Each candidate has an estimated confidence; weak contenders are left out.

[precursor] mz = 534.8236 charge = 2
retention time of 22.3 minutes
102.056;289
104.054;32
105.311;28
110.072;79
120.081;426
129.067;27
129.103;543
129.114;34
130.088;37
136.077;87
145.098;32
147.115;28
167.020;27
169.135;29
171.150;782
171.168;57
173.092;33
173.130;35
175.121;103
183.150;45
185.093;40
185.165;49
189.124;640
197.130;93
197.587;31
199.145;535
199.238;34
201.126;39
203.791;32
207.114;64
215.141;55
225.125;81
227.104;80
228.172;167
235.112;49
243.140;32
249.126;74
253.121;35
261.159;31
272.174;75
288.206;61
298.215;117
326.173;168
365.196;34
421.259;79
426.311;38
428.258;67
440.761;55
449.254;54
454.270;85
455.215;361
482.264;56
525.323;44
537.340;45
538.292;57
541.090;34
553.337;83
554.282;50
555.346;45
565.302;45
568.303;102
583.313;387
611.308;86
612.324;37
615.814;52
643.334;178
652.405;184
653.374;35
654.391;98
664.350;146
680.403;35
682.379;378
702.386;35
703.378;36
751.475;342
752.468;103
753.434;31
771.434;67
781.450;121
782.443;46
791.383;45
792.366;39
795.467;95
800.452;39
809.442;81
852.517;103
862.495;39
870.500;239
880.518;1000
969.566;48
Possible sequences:
- VVVKPEVELG (prob. 99%)
Theoretical neutral mass: 1067.6227 Da; Order taken from the database: P5-E6, L9-G10
Annotated peaks: 102.056 [E immonium] | 171.150 [a2] | 189.124 [y2] | 199.145 [b2] | 298.215 [b3] | 326.173 [int. PEV] | 426.311 [b4] | 440.761 [b8^2] | 454.270 [int. VKPE] | 455.215 [int. PEVE] | 568.303 [int. PEVEL] | 643.334 [y6] | 652.405 [b6] | 751.475 [b7] | 771.434 [y7] | 870.500 [y8] | 880.518 [b8] | 969.566 [y9]

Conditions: The sample analysed here came from Desulfofundulus sp. TPOSR. For digestion, trypsin was used. The measurements used Orbitrap Exploris 480 as the mass spectrometer and HCD for fragmentation.